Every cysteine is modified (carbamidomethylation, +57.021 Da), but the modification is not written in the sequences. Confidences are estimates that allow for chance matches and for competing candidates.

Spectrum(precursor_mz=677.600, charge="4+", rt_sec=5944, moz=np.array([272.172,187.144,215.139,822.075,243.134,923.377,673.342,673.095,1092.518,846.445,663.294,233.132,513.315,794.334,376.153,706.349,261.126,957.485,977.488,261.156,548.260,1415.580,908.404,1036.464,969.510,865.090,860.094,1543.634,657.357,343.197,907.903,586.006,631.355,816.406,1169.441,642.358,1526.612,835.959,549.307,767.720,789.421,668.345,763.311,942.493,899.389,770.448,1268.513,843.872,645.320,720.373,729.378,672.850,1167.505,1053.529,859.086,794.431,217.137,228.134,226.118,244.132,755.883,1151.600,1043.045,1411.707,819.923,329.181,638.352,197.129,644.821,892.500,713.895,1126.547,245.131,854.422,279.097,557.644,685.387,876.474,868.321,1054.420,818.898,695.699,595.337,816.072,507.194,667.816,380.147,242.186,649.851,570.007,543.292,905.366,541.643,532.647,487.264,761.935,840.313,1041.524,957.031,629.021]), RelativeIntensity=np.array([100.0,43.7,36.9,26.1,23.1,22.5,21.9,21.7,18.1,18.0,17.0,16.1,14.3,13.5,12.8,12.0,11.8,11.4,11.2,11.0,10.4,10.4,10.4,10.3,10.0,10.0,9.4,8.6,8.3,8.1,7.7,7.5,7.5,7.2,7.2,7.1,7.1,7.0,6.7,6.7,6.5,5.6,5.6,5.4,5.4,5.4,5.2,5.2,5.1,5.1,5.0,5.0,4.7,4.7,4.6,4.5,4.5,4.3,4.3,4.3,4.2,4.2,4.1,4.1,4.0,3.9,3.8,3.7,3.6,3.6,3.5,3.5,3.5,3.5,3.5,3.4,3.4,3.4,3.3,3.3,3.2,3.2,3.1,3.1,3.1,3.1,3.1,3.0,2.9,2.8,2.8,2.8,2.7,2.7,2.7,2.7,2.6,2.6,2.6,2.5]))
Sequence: KLNVTEQEKIDKLMIEMDGTENK via the M+1 peak
Conf.: 90%
Other candidates: n/a
Calculated mass: 2705.3616 Da | Intensity explained: 28% | Cleavages seen: 15 of 22 | Protein match: Alpha-enolase (ENO1, P06733) | Species: Homo sapiens | Measured neutral mass: 2706.371 Da (M+1 peak) | Residues whose order the peaks leave open: N3-V4, T5-E6, Q7-E8, I10-D11, G19-E21, N22-K23
Interpreted peaks: y8 923.377, precursor-NH3 4+ 13C 673.342, precursor-NH3 4+ 673.095, y6 663.294, y7 794.334, y2 261.156, y5 548.260, y9 1036.464, y22 3+ 860.094, b6 2+ 343.197, b21 3+ 13C 816.406, b14 2+ 835.959, b8 942.493, b13 2+ 770.448, y22 4+ 645.320, b18 3+ 720.373, precursor-H2O 4+ 672.850, y10 1167.505, y2-NH3 244.132, b16 3+ 638.352, b15 2+ 892.500, b12 2+ 713.895, y19 2+ 1126.547, b14 3+ 557.644, b6 685.387, y14 2+ 818.898, b15 3+ 595.337, b21 3+ 816.072, b2 242.186, b11 2+ 649.851, y8-H2O 905.366, b13-NH3 2+ 761.935, b16 2+ 957.031

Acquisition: The sample was sourced from Homo sapiens. Conditions of this sample: material: glioblastoma cell line cells. Fragmentation by HCD.